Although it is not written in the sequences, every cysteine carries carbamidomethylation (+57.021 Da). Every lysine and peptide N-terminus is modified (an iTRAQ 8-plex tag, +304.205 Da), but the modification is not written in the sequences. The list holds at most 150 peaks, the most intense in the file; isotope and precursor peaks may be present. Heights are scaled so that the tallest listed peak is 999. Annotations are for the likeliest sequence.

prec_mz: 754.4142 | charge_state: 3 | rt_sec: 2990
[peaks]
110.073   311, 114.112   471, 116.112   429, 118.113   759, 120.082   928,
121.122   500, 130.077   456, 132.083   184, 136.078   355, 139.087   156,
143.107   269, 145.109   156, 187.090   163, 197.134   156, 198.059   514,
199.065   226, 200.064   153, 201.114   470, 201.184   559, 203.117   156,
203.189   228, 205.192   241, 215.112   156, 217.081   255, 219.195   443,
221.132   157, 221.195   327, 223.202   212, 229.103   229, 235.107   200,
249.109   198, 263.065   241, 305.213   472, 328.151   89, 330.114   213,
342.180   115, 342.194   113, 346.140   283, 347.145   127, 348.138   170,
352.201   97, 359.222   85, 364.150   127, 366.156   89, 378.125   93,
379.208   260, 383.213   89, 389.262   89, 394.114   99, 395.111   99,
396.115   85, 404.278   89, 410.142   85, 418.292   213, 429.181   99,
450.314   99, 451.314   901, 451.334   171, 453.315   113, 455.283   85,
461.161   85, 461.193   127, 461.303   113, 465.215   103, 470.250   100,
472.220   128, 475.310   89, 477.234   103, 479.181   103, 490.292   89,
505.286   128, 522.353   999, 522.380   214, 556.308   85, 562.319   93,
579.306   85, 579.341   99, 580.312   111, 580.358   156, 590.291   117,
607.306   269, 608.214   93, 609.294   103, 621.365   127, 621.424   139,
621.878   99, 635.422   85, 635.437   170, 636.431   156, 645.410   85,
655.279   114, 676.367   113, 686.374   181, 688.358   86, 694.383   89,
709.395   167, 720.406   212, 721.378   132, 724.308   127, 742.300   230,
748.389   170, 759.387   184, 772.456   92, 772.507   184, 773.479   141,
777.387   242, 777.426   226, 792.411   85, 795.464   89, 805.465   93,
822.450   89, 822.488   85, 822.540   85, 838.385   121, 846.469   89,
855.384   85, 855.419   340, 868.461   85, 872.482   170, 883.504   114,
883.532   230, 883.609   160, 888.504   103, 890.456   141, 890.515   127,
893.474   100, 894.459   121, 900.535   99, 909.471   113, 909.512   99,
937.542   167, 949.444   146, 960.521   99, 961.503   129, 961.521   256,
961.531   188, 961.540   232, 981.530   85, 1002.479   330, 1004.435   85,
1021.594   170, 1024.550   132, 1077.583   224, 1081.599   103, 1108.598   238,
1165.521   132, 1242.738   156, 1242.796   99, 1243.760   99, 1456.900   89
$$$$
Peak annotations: 451.31 y1; 118.11 reporter; 121.12 reporter; 305.21 cleaved tag; 114.11 reporter; 116.11 reporter; 961.52 b7; 777.39 b5; 1108.60 b8; 759.39 b5-H2O; 686.37 y9²⁺; 872.48 b6-H2O; 709.40 y3; 580.36 y2; 676.37 b4; 805.47 y4-NH3; 490.29 b2; 822.49 y4
Putative peptide: QGADTLAFMSLLEEK
Chance of being right: 90%
Elemental formula: C86[13C]14H165N23[15N]2O31S
Calculated monoisotopic mass: 2260.2234 Da
Precursor error: -1.2 ppm
Bonds covered: 10 of 14
Measured neutral mass: 2260.221 Da
Residues the ladder does not order: Q1-G2, A3-D4, M9-L11

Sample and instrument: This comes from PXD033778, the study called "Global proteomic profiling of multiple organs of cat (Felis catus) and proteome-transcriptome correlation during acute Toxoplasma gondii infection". The specimen is from Felis catus. Recorded for this sample: time: 7 days post-infection. Proteins were proteolysed with trypsin. Which instrument? TripleTOF 5600.